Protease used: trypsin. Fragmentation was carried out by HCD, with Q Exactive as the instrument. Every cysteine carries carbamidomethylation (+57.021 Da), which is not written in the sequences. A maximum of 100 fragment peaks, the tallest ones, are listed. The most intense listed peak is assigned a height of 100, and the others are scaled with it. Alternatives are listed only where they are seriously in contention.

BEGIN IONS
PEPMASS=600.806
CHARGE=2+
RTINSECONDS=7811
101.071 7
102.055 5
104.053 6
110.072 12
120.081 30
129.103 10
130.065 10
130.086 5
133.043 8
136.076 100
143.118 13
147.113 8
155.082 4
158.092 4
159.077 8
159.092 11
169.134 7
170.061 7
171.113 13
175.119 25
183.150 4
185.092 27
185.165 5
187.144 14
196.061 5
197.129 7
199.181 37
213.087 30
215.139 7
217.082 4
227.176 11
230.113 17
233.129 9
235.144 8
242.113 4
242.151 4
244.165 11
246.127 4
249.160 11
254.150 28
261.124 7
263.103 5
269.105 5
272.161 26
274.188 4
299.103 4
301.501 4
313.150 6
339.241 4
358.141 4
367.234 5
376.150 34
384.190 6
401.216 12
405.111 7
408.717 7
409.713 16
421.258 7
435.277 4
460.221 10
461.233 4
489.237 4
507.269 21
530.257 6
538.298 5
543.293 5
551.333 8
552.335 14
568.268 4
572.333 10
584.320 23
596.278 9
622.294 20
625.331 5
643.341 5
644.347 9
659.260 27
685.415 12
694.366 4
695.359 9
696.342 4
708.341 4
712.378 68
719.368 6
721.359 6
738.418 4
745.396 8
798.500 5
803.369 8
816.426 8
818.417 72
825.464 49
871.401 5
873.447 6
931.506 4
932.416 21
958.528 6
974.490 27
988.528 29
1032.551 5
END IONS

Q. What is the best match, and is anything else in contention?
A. DPYIQYFVR (0.99)

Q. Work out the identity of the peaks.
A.
- y1 +R, 175.119
- y2 +V, 274.188
- y3 +F, 421.258
- y4 +Y, 584.320
- y5 +Q, 712.378
- y6 +I, 825.464
- y7 +Y, 988.528
- y8++ +P, 543.293
- b2 +DP, 213.087
- b3 +Y, 376.150
- b4 +I, 489.237
- y1-NH3, 158.092
- b3-H2O, 358.141
- a2, 185.092
- Imm-Q, 101.071
- Imm-F, 120.081
- Imm-Y, 136.076

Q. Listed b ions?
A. b2, b3 and b4.

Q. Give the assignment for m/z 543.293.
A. m/z 543.293 is y8++: the last 8 residues (PYIQYFVR), charge 2+.